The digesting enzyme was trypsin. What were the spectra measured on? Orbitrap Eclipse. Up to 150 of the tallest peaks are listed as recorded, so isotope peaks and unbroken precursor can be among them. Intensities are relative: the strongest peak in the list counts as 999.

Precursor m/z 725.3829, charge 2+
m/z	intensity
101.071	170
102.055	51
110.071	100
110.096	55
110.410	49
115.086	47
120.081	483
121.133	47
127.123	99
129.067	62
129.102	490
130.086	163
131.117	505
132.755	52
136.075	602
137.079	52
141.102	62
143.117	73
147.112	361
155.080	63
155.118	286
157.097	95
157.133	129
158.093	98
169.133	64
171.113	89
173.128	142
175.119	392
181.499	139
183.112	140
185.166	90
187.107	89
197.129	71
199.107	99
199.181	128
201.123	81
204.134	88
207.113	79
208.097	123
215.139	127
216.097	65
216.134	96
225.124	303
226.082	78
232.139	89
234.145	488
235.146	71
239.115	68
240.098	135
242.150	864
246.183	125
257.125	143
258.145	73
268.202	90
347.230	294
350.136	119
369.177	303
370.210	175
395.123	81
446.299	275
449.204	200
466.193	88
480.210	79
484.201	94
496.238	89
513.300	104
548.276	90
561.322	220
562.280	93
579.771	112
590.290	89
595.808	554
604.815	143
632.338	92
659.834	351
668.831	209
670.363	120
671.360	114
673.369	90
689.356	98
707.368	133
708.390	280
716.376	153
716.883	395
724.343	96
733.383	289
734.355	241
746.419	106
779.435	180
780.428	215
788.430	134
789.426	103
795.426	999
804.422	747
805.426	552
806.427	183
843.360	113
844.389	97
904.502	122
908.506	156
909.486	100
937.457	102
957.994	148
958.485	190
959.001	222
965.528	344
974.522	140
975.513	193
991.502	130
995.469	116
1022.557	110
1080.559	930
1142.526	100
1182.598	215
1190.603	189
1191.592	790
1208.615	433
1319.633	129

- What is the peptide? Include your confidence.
  LQQN(+0.98)GISFDVISK (near certain, 99%)

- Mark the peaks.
    795.426 y7
  1080.559 y10
  242.150 b2
  1191.592 y11-NH3
  595.808 y11-H2O++
  129.102 y1-H2O
  234.145 y2
  120.081 immonium F
  1208.615 y11
  716.883 parent-NH3++
  147.112 y1
  659.834 y12-H2O++
  965.528 y9
  225.124 b2-NH3
  347.230 y3
  708.390 y6
  446.299 y4
  561.322 y5
  668.831 y12++
  449.204 SFDV internal
  1190.603 y11-H2O
  370.210 b3
  101.071 immonium Q
  130.086 y1-NH3
  908.506 y8
  716.376 parent-H2O++
  257.125 QQ internal
  604.815 y11++
  173.128 IS-CO internal
  183.112 IS-H2O internal
  1319.633 y12-NH3
  350.136 SFD internal
  216.134 y2-H2O
  171.113 GI internal
  201.123 IS internal
  143.117 GI-CO internal
  258.145 GIS internal
  235.146 y2 13C